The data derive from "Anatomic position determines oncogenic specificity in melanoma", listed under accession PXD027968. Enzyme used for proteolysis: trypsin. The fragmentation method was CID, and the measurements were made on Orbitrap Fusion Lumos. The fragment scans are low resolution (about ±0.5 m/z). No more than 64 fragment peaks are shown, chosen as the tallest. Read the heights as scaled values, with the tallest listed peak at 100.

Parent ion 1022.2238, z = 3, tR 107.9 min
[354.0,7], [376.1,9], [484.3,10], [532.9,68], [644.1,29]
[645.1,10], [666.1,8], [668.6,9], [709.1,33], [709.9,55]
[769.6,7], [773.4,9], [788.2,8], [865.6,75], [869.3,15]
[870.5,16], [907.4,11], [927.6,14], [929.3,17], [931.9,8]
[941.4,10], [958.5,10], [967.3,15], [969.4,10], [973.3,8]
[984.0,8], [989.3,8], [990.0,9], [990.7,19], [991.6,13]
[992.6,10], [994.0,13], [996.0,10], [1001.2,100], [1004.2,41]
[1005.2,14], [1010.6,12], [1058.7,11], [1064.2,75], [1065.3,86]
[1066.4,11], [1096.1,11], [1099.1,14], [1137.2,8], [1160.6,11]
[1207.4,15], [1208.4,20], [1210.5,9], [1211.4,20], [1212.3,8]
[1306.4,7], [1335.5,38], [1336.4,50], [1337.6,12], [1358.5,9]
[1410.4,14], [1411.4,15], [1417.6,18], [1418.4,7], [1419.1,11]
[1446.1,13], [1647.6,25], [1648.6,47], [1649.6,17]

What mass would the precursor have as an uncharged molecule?
3063.650 Da, i.e. (m/z − 1.00728) × 3.

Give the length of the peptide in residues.
25 residues in total.

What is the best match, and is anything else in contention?
(+42.01)-MLK(+229.16)PQPLQQPSQPQQPPPTQQAVAR
Confidence: 0.99

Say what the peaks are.
870.5  y8
967.3  y9
1064.2  y10
532.9  y10²⁺
1417.6  y13
709.1  y13²⁺
865.6  y16²⁺
929.3  y17²⁺
1211.4  y22²⁺
644.1  b3
869.3  b5
1207.4  b8
1335.5  b9
668.6  b9²⁺
1647.6  b12
1001.2  b15²⁺
1410.4  b23²⁺
1137.2  b18-H2O²⁺
773.4  y14²⁺ or y7
1446.1  y24²⁺ or b24²⁺
645.1  b3+i
1418.4  y13+i